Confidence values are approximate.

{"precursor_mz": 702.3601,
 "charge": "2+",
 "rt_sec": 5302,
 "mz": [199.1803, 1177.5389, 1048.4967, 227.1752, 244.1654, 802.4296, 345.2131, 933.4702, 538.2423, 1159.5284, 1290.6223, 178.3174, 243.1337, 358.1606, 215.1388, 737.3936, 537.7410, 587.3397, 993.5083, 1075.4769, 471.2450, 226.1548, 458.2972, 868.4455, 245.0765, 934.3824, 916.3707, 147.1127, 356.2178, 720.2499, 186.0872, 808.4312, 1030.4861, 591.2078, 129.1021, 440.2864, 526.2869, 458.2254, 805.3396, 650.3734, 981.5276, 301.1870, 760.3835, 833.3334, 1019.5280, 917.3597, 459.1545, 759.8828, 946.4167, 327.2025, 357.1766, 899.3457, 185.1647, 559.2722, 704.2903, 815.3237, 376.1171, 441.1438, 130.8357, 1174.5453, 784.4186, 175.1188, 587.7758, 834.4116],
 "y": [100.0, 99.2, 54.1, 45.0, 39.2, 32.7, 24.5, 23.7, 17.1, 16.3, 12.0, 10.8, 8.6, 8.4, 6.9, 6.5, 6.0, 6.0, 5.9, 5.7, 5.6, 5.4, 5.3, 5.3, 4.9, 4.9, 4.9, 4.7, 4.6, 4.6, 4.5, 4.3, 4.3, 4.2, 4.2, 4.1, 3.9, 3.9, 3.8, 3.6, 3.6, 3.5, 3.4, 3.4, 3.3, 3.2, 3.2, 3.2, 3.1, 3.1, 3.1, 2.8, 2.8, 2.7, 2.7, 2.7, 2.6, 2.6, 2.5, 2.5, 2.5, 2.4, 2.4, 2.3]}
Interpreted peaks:
- 147.11: y1 +K
- 244.17: y2 +P
- 345.21: y3 +T
- 458.30: y4 +L
- 587.34: y5 +E
- 802.43: y7 +TN
- 933.47: y8 +M
- 1048.50: y9 +D
- 1177.54: y10 +E
- 1290.62: y11 +L
- 227.18: b2 +LL
- 356.22: b3 +E
- 471.25: b4 +D
- 946.42: b8
- 129.10: y1-H2O
- 226.15: y2-H2O
- 327.20: y3-H2O
- 440.29: y4-H2O
- 784.42: y7-H2O
- 1030.49: y9-H2O
- 1159.53: y10-H2O
- 199.18: a2
- 215.14: int(LT)
- 243.13: int(LE)
- 245.08: int(ED)
- 357.18: int(NEL)
- 358.16: int(LED)
- 376.12: int(EDM)
- 458.23: int(TNEL)
ID: LLEDMTNELTPK (confident)
Modified residues: none | Elemental formula: C60H102N14O22S | Mass error: +3.0 ppm | Backbone bonds with an ion: 10 of 11 | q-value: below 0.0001 | Observed mass: 1402.706 Da

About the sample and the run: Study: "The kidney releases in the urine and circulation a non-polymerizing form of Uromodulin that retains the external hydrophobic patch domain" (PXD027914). The sample: organism: Homo sapiens; method: Orbitrap Fusion Lumos, trypsin digest, EThcD. The proteins underwent trypsin digestion. Method used for fragmentation: HCD.